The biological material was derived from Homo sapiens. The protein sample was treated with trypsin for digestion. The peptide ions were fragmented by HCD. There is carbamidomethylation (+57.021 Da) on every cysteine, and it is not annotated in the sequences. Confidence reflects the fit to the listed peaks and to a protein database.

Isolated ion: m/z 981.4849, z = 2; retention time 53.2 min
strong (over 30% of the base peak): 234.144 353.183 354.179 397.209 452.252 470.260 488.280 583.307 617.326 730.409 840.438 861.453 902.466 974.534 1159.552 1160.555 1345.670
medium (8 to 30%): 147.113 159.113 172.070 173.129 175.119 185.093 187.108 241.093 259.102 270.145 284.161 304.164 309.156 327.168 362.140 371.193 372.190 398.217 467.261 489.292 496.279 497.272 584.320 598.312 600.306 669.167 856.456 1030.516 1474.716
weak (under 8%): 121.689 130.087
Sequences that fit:
  SVTTVQWENSFVSVYSK as its M+1 isotope | very likely
From protein: Pre-mRNA-processing-splicing factor 8 (PRPF8, Q6P2Q9) | Position in protein: 1164-1180 | Organism: Homo sapiens
Assigned peaks: y1+ at 147.113, y2+ at 234.144, y3+ at 397.209, y4+ at 496.279, y5+ at 583.307, y9+ at 1030.516, y10+ at 1159.552, b2+ at 187.108, b5+ at 488.280, y1-NH3+ at 130.087, b3-H2O+ at 270.145, b4-H2O+ at 371.193, b5-H2O+ at 470.260, b6-H2O+ at 598.312, a2+ at 159.113, y10+ isotope at 1160.555